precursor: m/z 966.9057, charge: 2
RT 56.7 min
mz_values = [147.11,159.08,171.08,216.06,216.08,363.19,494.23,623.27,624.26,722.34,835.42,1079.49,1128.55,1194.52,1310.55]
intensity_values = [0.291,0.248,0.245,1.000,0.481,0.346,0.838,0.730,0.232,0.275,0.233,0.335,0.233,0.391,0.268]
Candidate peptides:
#1 TGTSNYDDN(deam)ELVEMSEK (95%)
Monoisotopic mass: 1931.7942 Da | Protein: Penicillin-binding protein PBP1A (pbp1a, A0AAX1K0V0)
Peak annotations: 147.11 y(1) | 159.08 b(2) | 363.19 y(3) | 494.23 y(4) | 623.27 y(5) | 624.26 b(6) | 722.34 y(6) | 835.42 y(7) | 1079.49 y(9) | 1194.52 y(10) | 1310.55 b(12)

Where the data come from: Sample organism: Streptococcus mutans serotype C. Sample details: material: cytoplasmic membrane; medium: Terleckyj defined medium; genotype: sfp deletion. Digestion protease: trypsin. The experiment used Q Exactive HF as its mass spectrometer.